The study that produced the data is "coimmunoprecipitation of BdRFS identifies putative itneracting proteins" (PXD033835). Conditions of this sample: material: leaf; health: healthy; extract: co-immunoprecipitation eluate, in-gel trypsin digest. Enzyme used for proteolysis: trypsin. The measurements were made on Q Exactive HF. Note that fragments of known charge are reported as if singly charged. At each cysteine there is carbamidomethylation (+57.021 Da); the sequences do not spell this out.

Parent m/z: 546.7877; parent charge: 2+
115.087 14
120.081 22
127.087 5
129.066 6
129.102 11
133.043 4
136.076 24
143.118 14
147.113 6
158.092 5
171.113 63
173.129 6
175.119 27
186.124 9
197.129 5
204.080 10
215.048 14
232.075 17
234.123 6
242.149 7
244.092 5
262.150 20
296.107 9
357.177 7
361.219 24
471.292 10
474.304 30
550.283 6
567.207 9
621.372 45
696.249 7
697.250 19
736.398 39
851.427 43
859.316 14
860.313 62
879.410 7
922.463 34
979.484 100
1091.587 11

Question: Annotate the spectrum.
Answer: imm(F) at 120.081, int GA at 129.066, a_2 at 143.118, y_1-NH3 at 158.092, b_2 at 171.113, y_1 at 175.119, b_3 at 242.149, int GAD at 244.092, y_2 at 262.150, b_4 at 357.177, y_3 at 361.219, y_4 at 474.304, y_5 at 621.372, y_6 at 736.398, y_7 at 851.427, y_8 at 922.463, y_9 at 979.484

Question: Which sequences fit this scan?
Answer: LGADDFLVSR
Probability correct: 99%

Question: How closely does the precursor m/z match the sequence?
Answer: Calculated m/z 546.7878 implies an error of -0.3 ppm.

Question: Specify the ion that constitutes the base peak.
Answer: m/z 979.484 = y_9; the last 9 residues (GADDFLVSR), charge 1+.

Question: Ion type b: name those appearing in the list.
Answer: b2, b3 and b4.

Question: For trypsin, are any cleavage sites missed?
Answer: It has none.